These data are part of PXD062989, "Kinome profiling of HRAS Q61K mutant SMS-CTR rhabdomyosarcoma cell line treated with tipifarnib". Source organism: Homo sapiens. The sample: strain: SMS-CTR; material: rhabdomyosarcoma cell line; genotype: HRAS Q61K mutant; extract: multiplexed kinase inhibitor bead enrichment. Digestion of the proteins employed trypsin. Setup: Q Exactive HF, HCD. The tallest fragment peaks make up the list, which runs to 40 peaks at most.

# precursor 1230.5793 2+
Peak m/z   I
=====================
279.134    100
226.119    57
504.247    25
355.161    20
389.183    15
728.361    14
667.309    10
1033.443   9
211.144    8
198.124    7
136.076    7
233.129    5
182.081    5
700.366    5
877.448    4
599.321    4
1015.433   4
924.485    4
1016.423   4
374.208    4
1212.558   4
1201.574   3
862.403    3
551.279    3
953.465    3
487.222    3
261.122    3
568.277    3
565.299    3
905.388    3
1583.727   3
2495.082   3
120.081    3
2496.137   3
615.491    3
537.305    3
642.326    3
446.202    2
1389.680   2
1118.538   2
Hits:
- FGYGYGPYQPVPEQPLYPQPY | highly likely, 90%
Modifications: none
Formula: C121H158N24O32
Theoretical neutral mass: 2459.1474 Da
Share of listed intensity explained: 87%
Protein: Statherin (STATH, P02808)
Protein's organism: Homo sapiens
Stretches of unproven order: F1-Y8, P10-Q14, P15-L16, P18-Q19
Annotated peaks:
  279.134 y2+
  226.119 int QP
  504.247 y4+
  355.161 int PEQ
  389.183 y3-H2O+
  728.361 int PEQPLY
  667.309 y5+
  1033.443 b9+
  211.144 int PL
  198.124 int QP-CO
  136.076 immonium Y
  182.081 y1+
  877.448 y7+
  599.321 int PLYPQ
  1015.433 b9-H2O+
  1016.423 b9-NH3+
  374.208 int PLY
  551.279 int PVPEQ
  487.222 y4-NH3+
  261.122 y2-H2O+
  565.299 int PEQPL
  905.388 b8+
  1583.727 b14+
  120.081 immonium F
  446.202 int GPYQ